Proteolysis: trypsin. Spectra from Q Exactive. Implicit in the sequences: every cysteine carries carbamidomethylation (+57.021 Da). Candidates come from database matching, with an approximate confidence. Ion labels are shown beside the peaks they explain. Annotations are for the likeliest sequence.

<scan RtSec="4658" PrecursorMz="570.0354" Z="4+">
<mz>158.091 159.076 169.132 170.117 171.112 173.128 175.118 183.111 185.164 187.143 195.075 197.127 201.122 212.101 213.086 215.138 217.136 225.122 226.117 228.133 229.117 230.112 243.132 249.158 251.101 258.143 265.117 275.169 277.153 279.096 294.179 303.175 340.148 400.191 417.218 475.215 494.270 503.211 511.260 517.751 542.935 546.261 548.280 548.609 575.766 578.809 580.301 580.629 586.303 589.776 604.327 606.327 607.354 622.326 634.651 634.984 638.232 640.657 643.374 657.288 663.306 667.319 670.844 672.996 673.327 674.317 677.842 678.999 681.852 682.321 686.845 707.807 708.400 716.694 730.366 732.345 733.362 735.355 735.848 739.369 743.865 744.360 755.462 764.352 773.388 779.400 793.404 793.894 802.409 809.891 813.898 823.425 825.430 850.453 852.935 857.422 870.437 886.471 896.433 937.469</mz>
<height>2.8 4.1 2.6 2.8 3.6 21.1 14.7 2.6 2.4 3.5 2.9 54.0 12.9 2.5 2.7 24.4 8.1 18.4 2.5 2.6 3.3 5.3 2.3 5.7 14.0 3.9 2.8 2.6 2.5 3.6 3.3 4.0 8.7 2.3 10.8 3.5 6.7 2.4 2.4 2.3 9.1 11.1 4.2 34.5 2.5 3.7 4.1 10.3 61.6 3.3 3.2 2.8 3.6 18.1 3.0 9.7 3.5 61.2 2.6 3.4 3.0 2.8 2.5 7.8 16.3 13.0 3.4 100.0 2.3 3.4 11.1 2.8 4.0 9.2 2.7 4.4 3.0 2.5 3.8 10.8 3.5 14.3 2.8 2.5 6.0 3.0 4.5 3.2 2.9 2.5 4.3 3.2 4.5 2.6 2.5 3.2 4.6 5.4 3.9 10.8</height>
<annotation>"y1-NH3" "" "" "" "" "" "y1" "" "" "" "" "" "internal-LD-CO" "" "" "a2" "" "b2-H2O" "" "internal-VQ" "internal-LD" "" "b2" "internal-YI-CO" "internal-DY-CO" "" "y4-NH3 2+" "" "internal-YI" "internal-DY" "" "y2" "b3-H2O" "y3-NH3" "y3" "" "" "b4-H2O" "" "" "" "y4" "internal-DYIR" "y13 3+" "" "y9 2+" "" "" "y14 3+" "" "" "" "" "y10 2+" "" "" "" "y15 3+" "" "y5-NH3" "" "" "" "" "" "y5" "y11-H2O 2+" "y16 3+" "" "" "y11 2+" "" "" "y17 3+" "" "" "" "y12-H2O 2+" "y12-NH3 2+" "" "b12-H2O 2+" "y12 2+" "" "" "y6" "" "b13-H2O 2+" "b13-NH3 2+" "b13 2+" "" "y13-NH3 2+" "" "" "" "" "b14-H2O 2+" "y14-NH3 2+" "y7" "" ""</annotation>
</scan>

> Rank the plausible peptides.
ELDYIRDESNRLVQENQR - high, 99%

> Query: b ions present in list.
b2 and b13.

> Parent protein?
Periplakin (PPL, A0A671V0I1), residues 1559 to 1576.

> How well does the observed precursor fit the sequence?
The calculated m/z is 570.0359, so the error is -0.9 ppm.

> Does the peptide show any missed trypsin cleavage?
2 found, after R6 and R11.